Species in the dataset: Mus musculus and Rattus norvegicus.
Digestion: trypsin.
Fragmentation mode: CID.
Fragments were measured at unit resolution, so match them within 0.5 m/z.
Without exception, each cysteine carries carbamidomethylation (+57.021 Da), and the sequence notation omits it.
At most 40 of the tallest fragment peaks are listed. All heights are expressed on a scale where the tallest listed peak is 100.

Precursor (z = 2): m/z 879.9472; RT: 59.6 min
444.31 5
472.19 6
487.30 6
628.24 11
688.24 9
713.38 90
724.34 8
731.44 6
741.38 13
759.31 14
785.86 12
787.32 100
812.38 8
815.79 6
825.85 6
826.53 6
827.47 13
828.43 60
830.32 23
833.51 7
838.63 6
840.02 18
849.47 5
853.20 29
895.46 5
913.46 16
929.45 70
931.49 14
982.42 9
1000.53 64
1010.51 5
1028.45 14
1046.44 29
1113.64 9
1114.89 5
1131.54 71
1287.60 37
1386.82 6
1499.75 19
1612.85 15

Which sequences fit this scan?
GLSDVK[Formyl]MATDPENIIK (90%)

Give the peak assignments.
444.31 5 a5
472.19 6 b5
487.30 6 y4
628.24 11 b6
688.24 9 unknown
713.38 90 y6
724.34 8 unknown
731.44 6 a7
741.38 13 b7-18
759.31 14 b7
785.86 12 y14-18(2+)
787.32 100 unknown
812.38 8 b8-18
815.79 6 unknown
825.85 6 unknown
826.53 6 unknown
827.47 13 unknown
828.43 60 y7
830.32 23 b8
833.51 7 unknown
838.63 6 unknown
840.02 18 unknown
849.47 5 unknown
853.20 29 unknown
895.46 5 unknown
913.46 16 b9-18
929.45 70 y8
931.49 14 b9
982.42 9 y9-18
1000.53 64 y9
1010.51 5 unknown
1028.45 14 b10-18
1046.44 29 b10
1113.64 9 unknown
1114.89 5 unknown
1131.54 71 y10
1287.60 37 y11
1386.82 6 y12
1499.75 19 b14
1612.85 15 b15